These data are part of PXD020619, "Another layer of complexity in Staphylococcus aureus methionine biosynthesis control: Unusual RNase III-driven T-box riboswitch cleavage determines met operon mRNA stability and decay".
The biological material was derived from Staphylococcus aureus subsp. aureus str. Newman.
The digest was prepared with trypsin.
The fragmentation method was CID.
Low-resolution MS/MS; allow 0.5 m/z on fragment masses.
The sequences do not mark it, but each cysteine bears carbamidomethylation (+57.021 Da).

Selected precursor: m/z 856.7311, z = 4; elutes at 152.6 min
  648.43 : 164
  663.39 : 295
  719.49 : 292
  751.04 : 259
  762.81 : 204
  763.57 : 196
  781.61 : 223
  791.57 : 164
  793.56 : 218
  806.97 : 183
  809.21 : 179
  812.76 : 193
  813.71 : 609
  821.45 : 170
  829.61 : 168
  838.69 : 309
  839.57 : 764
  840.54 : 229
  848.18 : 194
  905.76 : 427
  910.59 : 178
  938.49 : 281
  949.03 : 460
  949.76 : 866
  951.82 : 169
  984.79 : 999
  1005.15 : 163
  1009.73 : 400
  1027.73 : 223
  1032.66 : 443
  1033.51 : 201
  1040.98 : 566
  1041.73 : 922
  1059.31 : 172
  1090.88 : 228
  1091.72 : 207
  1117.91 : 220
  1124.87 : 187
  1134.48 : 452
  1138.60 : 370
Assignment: LGK(+8)VEIAPEVLSVIASIATSEVEGITGHFAELK(+8), 0.90
Calculated monoisotopic mass: 3422.8883 Da; Precursor mass error: +2.0 ppm; Explained intensity: 33%; Cleavages seen: 9 of 32; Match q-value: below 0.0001; Observed mass: 3422.895 Da; Stretches of unproven order: L1-I6, P8-L11, S12-V13, I17-A18, T19-I25, T26-K33
Peak identities:
984.79 y19++
813.71 y15++
1040.98 y20++
949.03 y18++
1134.48 y22++
905.76 y17++
719.49 b7+
1090.88 y21++ or b32+++
910.59 y8+
648.43 b6+